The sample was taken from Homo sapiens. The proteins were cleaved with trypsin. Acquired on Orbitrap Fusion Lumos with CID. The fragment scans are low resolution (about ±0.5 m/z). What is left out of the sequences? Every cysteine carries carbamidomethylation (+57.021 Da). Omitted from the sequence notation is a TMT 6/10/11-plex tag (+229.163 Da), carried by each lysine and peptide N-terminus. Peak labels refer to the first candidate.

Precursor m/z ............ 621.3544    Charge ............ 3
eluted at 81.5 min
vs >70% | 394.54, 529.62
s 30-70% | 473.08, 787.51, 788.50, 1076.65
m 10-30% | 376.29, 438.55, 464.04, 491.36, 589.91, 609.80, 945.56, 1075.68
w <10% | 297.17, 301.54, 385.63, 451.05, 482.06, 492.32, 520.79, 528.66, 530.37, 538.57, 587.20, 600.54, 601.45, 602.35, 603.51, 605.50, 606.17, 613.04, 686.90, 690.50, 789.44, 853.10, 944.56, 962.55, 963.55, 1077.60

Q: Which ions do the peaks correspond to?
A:
| m/z | ion |
|---|---|
| 376.29 | y1 |
| 491.36 | y2 |
| 690.50 | y4 |
| 787.51 | y5 |
| 394.54 | y5++ |
| 451.05 | y6++ |
| 438.55 | b6++ |
| 962.55 | b7 |
| 1075.68 | b8 |
| 538.57 | b8++ |
| 944.56 | b7-H2O |
| 945.56 | b7-NH3 |
| 473.08 | b7-H2O++ |
| 529.62 | b8-H2O++ |
| 492.32 | y2 isotope |

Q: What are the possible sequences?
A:
1) ALINM[+15.9949]SSLPAQDK: 99%

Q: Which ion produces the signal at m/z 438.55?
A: The annotation at m/z 438.55 is b6++, which stands for the first 6 residues (ALINMS), charge 2+.